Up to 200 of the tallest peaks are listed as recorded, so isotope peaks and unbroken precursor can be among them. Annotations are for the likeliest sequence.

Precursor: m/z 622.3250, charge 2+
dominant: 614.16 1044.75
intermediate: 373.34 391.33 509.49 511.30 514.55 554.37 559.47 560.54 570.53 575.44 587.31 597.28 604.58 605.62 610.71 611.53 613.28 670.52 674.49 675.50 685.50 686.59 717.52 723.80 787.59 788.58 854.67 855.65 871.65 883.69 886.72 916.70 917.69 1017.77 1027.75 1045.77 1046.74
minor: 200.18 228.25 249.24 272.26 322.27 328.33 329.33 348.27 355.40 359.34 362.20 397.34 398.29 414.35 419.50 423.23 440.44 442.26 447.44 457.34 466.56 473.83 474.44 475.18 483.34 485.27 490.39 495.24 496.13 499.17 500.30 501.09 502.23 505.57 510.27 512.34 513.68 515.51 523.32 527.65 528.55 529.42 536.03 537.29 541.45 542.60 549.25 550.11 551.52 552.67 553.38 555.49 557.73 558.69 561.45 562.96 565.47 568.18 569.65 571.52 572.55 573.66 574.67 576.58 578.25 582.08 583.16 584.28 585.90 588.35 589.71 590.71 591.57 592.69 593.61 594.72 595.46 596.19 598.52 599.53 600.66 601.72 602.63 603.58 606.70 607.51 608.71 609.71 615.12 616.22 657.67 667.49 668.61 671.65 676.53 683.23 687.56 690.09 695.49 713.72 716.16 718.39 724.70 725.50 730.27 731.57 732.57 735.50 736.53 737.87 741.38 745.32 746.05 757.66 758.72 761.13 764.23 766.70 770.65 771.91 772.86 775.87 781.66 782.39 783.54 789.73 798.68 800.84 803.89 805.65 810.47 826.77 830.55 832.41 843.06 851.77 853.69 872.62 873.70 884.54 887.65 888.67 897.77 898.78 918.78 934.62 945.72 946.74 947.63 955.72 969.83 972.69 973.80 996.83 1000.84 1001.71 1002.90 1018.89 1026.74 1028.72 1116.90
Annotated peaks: {"1044.75": "y8", "674.49": "y5", "613.28": "p-18^2", "559.47": "y4", "916.70": "y7", "685.50": "b6", "787.59": "y6", "675.50": "y5 M+1", "570.53": "b5", "788.58": "y6 M+1", "373.34": "y3", "871.65": "b7", "972.69": "b8", "272.26": "y2", "328.33": "b3", "571.52": "b5 M+1", "973.80": "b8 M+1", "667.49": "b6-18"}
Call: AKQELDWTPR (prob. 99%)
Modified residues: none
Formula: C55H86N16O17
Calculated monoisotopic mass: 1242.6357 Da
Error: -0.2 ppm
Matched intensity: 22%
Bonds covered: 7 of 9
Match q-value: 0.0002
Neutral mass: 1242.635 Da
Order not fixed by the main ion series: A1-K2, P9-R10

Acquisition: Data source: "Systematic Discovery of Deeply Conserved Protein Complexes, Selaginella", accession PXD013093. The biological material was derived from Selaginella moellendorffii. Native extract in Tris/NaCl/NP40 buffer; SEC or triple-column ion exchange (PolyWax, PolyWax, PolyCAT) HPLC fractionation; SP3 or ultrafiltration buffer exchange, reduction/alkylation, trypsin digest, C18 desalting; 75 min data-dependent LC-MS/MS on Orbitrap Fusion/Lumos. Experimental condition: run type: fraction series; material: green tissue; extract: native protein extract, size exclusion chromatography; fraction: SEC fraction 23. Digestion of the proteins employed trypsin. Instrument = Orbitrap Fusion Lumos. Fragment m/z values are accurate only to about 0.5.